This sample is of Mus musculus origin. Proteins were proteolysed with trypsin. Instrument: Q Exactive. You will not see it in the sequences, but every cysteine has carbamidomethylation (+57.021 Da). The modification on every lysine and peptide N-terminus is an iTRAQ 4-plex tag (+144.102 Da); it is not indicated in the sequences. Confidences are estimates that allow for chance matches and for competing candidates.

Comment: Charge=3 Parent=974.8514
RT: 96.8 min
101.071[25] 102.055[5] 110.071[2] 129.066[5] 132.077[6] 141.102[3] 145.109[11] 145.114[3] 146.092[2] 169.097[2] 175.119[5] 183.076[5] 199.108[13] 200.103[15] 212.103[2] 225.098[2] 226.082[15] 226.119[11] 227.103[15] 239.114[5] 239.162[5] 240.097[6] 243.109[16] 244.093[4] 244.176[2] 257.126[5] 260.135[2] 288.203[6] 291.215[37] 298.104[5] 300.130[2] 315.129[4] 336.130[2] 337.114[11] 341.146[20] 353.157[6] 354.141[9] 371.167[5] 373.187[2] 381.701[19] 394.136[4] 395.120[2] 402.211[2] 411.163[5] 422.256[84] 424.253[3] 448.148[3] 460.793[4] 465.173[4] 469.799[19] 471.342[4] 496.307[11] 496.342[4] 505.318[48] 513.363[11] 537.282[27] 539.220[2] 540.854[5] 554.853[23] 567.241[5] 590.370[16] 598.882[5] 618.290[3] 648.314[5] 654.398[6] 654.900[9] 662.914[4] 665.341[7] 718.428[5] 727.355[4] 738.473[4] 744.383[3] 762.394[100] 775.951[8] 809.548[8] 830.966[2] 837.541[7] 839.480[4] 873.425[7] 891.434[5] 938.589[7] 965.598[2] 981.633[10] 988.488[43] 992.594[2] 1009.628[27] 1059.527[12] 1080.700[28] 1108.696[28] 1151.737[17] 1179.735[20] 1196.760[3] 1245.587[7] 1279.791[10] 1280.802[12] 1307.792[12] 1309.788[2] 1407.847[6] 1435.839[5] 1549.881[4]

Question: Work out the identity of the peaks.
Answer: y(1) +K at 291.215; y(2) +M at 422.256; y(3) +D at 537.282; y(4) +Q at 665.341; y(5) +P at 762.394; y(5)^2 at 381.701; y(6) +E at 891.434; y(7) +P at 988.488; y(8) +A at 1059.527; y(10) +GE at 1245.587; b(1) +V at 244.176; b(3) +LR at 513.363; b(5) +PQ at 738.473; b(6) +V at 837.541; b(7) +T at 938.589; b(7)^2 at 469.799; b(8) +A at 1009.628; b(8)^2 at 505.318; b(9) +V at 1108.696; b(9)^2 at 554.853; b(10) +A at 1179.735; b(10)^2 at 590.370; b(11) +Q at 1307.792; b(11)^2 at 654.398; b(12) +Q at 1435.839; b(12)^2 at 718.428; b(13) +N at 1549.881; b(14)^2 +Q at 839.480; y(4)-17 at 648.314; y(5)-18 at 744.383; y(5)-17^2 at 373.187; y(6)-18 at 873.425; b(7)-18^2 at 460.793; b(8)-17 at 992.594; b(8)-18^2 at 496.307; b(14)-17^2 at 830.966; a(6) at 809.548; a(8) at 981.633; a(9) at 1080.700; a(10) at 1151.737; a(11) at 1279.791; a(12) at 1407.847; internal-AP-28 at 141.102; internal-AP at 169.097; internal-PE-28 at 199.108; internal-AQ at 200.103; internal-PQ at 226.119; internal-PE at 227.103; internal-QN at 243.109; internal-QD at 244.093; internal-QQ at 257.126; internal-NQG at 300.130; internal-QGE at 315.129; internal-PQD at 341.146; internal-QQN at 371.167; internal-PEPQD at 567.241; imm. Q at 101.071; imm. E at 102.055; tag ion at 145.109; b(11)^2 13C at 654.900; a(11) 13C at 1280.802

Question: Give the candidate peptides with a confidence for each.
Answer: VLRPQVTAVAQQNQGEAPEPQDMK (99%)